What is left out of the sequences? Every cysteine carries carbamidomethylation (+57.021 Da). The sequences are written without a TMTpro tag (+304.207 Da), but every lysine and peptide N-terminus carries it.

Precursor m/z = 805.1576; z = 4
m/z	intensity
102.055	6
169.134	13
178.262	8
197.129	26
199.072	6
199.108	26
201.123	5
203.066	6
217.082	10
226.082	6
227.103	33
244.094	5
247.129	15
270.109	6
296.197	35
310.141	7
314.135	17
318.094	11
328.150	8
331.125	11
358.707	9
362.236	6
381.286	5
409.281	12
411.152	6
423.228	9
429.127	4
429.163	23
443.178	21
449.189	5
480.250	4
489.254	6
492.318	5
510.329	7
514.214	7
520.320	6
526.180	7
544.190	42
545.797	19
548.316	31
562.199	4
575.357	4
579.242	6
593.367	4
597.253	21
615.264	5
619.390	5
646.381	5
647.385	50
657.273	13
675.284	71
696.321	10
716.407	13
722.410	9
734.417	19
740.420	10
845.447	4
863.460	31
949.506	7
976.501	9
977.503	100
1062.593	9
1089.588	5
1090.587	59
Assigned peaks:
* 247.129 = y2 +DL
* 449.189 = y4 +SD
* 675.284 = y6 +PE
* 362.236 = b1 +G
* 548.316 = b2 +W
* 647.385 = b3 +V
* 734.417 = b4 +S
* 863.460 = b5 +E
* 977.503 = b6 +N
* 1090.587 = b7 +I
* 657.273 = y6-H2O
* 716.407 = b4-H2O
* 845.447 = b5-H2O
* 520.320 = a2
* 619.390 = a3
* 949.506 = a6
* 1062.593 = a7
* 169.134 = internal-PV-CO
* 197.129 = internal-PV
* 199.072 = internal-SE-H2O
* 199.108 = internal-PT
* 201.123 = internal-TV
* 203.066 = internal-SD
* 217.082 = internal-SE
* 226.082 = internal-EN-H2O
* 227.103 = internal-EP
* 244.094 = internal-EN
* 296.197 = internal-PVV
* 310.141 = internal-TEP-H2O
* 314.135 = internal-PES
* 318.094 = internal-SDD
* 328.150 = internal-TEP
* 331.125 = internal-SEN
* 409.281 = internal-IPVV
* 429.163 = internal-PESD
* 443.178 = internal-PTED
* 510.329 = internal-PVVIT
* 514.214 = internal-PTEDA
* 544.190 = internal-PESDD
* 615.264 = internal-PTEDAT
* 102.055 = imm E
Proposed sequence: GWVSENIPVVITTEPTEDATVPESDDL
Assignment confidence: 0.90
Alternative assignments: none in contention
Error: +3.9 ppm
Bonds covered: 10 of 26
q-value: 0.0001
Protein match: Myozenin-2 (Myoz2, Q9JJW5)
Taxon: Mus musculus
Observed mass: 3216.601 Da
Residues whose order the peaks leave open: P8-V21, P22-E23, S24-D25, D26-L27

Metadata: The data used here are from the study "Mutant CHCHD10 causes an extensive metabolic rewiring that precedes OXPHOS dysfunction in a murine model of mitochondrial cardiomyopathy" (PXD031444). Sampled organism(s): Mus musculus. Conditions of this sample: material: heart. Proteins were proteolysed with trypsin. MS2 spectra: HCD, acquired on Orbitrap Fusion Lumos.